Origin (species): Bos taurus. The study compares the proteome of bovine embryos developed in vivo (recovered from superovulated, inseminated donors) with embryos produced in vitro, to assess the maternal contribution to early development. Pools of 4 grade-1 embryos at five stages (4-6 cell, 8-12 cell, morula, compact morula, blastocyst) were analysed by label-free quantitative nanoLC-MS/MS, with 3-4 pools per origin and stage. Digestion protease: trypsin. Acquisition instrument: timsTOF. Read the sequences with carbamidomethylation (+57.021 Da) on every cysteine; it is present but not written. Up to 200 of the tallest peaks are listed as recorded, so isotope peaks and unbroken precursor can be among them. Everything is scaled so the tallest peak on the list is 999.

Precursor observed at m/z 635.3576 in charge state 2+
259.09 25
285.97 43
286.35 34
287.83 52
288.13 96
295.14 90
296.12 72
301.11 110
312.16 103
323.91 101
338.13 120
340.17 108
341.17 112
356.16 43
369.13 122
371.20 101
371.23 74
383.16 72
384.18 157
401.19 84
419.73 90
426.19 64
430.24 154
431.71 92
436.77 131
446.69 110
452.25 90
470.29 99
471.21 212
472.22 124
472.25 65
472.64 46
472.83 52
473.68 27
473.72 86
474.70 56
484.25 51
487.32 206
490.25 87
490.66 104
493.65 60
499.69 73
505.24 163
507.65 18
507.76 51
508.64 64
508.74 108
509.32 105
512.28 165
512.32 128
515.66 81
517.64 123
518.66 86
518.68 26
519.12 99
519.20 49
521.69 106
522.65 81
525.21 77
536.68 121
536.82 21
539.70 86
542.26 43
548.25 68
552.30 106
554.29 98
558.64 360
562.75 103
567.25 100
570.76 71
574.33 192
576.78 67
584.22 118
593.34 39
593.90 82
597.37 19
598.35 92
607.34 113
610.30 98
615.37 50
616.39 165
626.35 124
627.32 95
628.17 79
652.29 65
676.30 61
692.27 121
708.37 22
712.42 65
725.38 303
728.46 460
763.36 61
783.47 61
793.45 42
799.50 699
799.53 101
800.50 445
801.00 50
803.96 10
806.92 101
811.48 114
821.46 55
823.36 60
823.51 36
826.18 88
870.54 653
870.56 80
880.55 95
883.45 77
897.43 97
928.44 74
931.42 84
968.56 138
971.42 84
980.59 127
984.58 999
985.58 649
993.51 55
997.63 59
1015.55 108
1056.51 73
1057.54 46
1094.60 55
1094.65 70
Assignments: 383.16 b_4-NH3+; 470.29 y_4-NH3+; 471.21 b_5+; 487.32 y_4+; 542.26 b_6+; 598.35 y_5-NH3+; 615.37 y_5+; 626.35 precursor-H2O++; 728.46 y_6+; 799.50 y_7+; 800.50 y_7+ M+1; 870.54 y_8+; 984.58 y_9+; 985.58 y_9+ M+1; 993.51 b_10-NH3+
Possible identities:
* DAVNAAIQQVIK [0.90]
Elemental formula: C55H96N16O18
Monoisotopic mass: 1268.7089 Da
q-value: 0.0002
Protein match: Cytoplasmic 60S subunit biogenesis factor ZNF622 (ZNF622, F1N194)
Location: 159-170
Species: Bos taurus
Neutral mass: 1268.701 Da